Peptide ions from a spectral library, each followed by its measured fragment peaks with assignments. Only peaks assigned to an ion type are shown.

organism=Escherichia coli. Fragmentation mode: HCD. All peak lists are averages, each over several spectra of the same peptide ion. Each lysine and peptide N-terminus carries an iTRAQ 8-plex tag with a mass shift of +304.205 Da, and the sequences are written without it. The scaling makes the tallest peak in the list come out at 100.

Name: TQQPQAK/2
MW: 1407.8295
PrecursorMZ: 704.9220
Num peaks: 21
101.072 7 imm. Q
297.158 11 int PQA
305.211 30 intact tag
406.260 36 b(1)
451.319 46 y(1)
506.324 9 a(2)
516.309 13 b(2)-H2O
522.356 26 y(2)
534.320 47 b(2)
634.383 23 a(3)
644.371 12 b(3)-H2O
662.379 96 b(3)
695.917 18 precursor-H2O²⁺
696.414 23 precursor-NH3²⁺
747.469 100 y(4)
858.502 14 y(5)-NH3
875.523 5 y(5)
887.487 13 b(5)
958.525 16 b(6)
986.559 7 y(6)-NH3
1003.586 8 y(6)
Confidence: very strong

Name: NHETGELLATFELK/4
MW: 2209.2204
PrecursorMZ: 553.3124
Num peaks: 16
102.056 28 imm. E
110.072 46 imm. H
282.705 6 y(2)²⁺
305.211 16 intact tag
451.317 100 y(1)
478.226 10 b(6)-NH3²⁺
486.738 44 b(6)²⁺
534.769 10 b(7)-NH3²⁺
543.282 50 b(7)²⁺
564.403 36 y(2)
599.824 25 b(8)²⁺
635.343 16 b(9)²⁺
676.861 20 b(10)-H2O²⁺
685.866 6 b(10)²⁺
693.446 7 y(3)
972.464 8 b(6)
Confidence: very strong